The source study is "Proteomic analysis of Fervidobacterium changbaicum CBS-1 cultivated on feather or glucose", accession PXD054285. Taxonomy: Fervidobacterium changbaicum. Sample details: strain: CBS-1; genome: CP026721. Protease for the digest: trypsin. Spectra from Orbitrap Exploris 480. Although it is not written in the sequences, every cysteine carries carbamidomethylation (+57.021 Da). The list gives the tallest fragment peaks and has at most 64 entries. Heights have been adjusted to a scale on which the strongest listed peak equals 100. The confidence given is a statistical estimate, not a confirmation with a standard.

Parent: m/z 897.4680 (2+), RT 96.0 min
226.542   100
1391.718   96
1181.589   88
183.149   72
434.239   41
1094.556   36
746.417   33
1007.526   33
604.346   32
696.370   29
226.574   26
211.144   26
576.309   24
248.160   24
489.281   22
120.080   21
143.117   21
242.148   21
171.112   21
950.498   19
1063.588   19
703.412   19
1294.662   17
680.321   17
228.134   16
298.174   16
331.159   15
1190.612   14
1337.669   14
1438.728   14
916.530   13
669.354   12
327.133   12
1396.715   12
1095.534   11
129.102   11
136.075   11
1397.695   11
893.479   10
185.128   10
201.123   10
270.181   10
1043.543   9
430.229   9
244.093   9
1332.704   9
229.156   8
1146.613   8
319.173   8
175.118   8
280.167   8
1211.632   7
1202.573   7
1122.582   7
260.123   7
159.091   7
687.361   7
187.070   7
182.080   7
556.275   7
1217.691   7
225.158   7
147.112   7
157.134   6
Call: GLVQDAM[+15.9949]FNVVGIWTK
Posterior probability: 99%
Alternatives: nothing close
Modified residues: oxidation on M7
Precursor mass error: +1.8 ppm
Explained intensity: 20%
From protein: D-lysine 5,6-aminomutase subunit alpha (CBS1_00010, A0ABX5QUD7)
Location: 388-403
Precursor neutral mass: 1792.921 Da
Order not shown by the fragments: G1-L2, Q4-M7, N9-V10, G12-I13
Marked peaks:
mz,ion
147.112,y_1
248.160,y_2
434.239,y_3
604.346,y_5
703.412,y_6
916.530,y_8
1063.588,y_9
171.112,b_2
270.181,b_3
129.102,y_1-H2O
143.117,a_2
120.080,imm F
159.091,imm W